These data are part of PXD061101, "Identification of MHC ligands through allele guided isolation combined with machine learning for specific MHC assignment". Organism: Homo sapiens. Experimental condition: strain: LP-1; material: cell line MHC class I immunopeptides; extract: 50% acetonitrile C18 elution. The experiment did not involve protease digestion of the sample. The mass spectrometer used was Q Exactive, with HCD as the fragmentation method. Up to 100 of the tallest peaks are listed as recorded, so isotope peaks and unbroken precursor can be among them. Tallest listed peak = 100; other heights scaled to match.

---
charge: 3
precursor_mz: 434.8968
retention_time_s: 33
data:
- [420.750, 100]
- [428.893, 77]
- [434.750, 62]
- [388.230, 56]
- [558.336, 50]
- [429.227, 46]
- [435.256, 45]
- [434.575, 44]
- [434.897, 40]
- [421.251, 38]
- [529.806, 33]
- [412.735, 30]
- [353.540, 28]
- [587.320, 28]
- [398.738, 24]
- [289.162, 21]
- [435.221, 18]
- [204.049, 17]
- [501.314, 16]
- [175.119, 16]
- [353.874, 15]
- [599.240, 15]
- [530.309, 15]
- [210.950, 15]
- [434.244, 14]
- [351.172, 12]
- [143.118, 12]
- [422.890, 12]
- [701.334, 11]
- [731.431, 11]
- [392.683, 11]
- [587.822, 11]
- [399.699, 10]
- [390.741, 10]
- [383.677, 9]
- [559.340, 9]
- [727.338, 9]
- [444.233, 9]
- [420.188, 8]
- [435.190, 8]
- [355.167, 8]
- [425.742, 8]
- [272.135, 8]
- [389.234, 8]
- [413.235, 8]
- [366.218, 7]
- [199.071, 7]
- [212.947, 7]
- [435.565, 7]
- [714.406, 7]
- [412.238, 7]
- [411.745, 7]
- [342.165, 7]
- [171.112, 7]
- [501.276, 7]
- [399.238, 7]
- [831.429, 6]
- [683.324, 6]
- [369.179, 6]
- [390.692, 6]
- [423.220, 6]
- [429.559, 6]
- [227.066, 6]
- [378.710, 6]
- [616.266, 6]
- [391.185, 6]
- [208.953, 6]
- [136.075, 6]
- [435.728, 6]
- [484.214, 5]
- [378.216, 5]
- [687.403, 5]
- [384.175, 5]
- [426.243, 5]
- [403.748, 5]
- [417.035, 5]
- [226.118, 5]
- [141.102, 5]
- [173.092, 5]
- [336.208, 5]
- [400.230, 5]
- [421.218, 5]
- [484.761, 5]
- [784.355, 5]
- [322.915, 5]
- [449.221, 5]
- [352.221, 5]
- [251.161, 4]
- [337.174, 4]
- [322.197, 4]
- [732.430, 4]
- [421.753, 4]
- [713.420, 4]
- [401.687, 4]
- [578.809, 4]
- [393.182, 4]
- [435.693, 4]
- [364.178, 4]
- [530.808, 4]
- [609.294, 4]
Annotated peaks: 175.119: y1 | 289.162: y2 | 388.230: y3 | 501.314: y4 | 251.161: y4^2 | 558.336: y5 | 529.806: y9^2 | 353.540: y9^3 | 587.320: y10^2 | 401.687: b7^2 | 272.135: y2-NH3 | 578.809: y10-NH3^2 | 227.066: b2-H2O | 484.214: b4-H2O | 599.240: b5-H2O | 727.338: b6-H2O | 784.355: b7-H2O | 392.683: b7-H2O^2 | 449.221: b8-H2O^2 | 428.893: parent-H2O^3 | 434.897: parent^3 | 143.118: GL-CO internal | 171.112: GL internal | 400.230: RDK internal | 501.276: TRDK internal | 353.874: y9^3+i | 389.234: y3+i | 393.182: b7-H2O^2+i | 429.227: parent-H2O^3+i | 429.559: parent-H2O^3+2i | 530.309: y9^2+i | 530.808: y9^2+2i | 559.340: y5+i | 587.822: y10^2+i
ID: EDTRDKGLVNR (confident, 99%)
Mass error: -0.2 ppm
Explained intensity: 44%
Backbone bonds with an ion: 7 of 10
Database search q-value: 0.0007
Taxon: Homo sapiens
Measured neutral mass: 1301.669 Da